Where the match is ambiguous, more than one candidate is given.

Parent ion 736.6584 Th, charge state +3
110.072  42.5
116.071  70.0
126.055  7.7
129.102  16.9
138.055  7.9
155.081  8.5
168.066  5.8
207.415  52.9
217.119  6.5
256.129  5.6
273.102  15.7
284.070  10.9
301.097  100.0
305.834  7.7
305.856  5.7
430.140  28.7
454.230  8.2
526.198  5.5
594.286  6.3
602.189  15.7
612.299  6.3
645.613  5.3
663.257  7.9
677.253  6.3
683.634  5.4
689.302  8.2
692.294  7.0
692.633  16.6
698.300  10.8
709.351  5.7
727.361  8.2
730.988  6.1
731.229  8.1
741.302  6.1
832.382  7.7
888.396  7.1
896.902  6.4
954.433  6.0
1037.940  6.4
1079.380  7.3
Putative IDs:
1. M(+15.99)H(+15.99)EGDEGPGHHHKPGLGEGTP | 0.40
2. another sequence or form | 0.60
Peak labels:
110.072  42.5 imm. H
116.071  70.0 y1
126.055  7.7 ?
129.102  16.9 ?
138.055  7.9 ?
155.081  8.5 internal-GP
168.066  5.8 ?
207.415  52.9 ?
217.119  6.5 y2
256.129  5.6 y3-H2O
273.102  15.7 a2
284.070  10.9 ?
301.097  100.0 b2
305.834  7.7 ?
305.856  5.7 ?
430.140  28.7 b3
454.230  8.2 internal-PGLGE
526.198  5.5 ?
594.286  6.3 ?
602.189  15.7 b5
612.299  6.3 y7-H2O
645.613  5.3 ?
663.257  7.9 ?
677.253  6.3 b12++
683.634  5.4 ?
689.302  8.2 ?
692.294  7.0 ?
692.633  16.6 ?
698.300  10.8 ?
709.351  5.7 y8-H2O
727.361  8.2 y8
730.988  6.1 precursor-NH3+++
731.229  8.1 b6
741.302  6.1 b13++
832.382  7.7 ?
888.396  7.1 ?
896.902  6.4 ?
954.433  6.0 y19++
1037.940  6.4 b20-H2O++
1079.380  7.3 b10

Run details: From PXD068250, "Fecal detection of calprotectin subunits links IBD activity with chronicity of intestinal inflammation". Sample from Homo sapiens. Protein cleavage by trypsin. Instrument: Orbitrap Eclipse; fragmentation: HCD.